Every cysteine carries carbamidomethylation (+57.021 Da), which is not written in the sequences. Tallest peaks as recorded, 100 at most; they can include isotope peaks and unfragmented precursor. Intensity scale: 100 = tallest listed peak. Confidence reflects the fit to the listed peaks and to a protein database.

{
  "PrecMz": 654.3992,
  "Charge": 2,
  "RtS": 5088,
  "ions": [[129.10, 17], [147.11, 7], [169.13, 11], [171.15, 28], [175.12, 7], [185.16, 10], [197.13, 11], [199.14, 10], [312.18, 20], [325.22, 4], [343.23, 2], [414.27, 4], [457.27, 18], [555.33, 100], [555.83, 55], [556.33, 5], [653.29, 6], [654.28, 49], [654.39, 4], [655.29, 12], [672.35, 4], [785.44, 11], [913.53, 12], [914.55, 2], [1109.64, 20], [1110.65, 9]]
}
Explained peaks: 147.11 -> y1 +K, 343.23 -> y3 +PV, 414.27 -> y4 +A, 672.35 -> y6 +EE, 785.44 -> y7 +I, 913.53 -> y8 +K, 457.27 -> y8(2+), 1109.64 -> y10 +PV, 555.33 -> y10(2+), 199.14 -> b2 +VV, 129.10 -> y1-H2O, 325.22 -> y3-H2O, 171.15 -> a2, 169.13 -> internal VP-CO, 197.13 -> internal VP, 555.83 -> y10(2+) 13C, 556.33 -> y10(2+) 13C2, 1110.65 -> y10 13C
Possible sequences:
1. VVPVKIEEAPVK	0.99
Error: -1.7 ppm
Share of listed intensity explained: 75%
Cleavages seen: 7 of 11
Protein's organism: Pseudomonas putida
Measured neutral mass: 1306.784 Da

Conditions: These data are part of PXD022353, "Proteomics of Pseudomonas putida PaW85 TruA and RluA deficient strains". Sample source (organism): Pseudomonas putida KT2440. Sample conditions: strain: PaW85 (KT2440 isogenic); material: whole cells; genotype: wild type; medium: M9 glucose + casamino acids; time: mid-log phase. Digestion: trypsin. Instrument of acquisition: LTQ Orbitrap XL.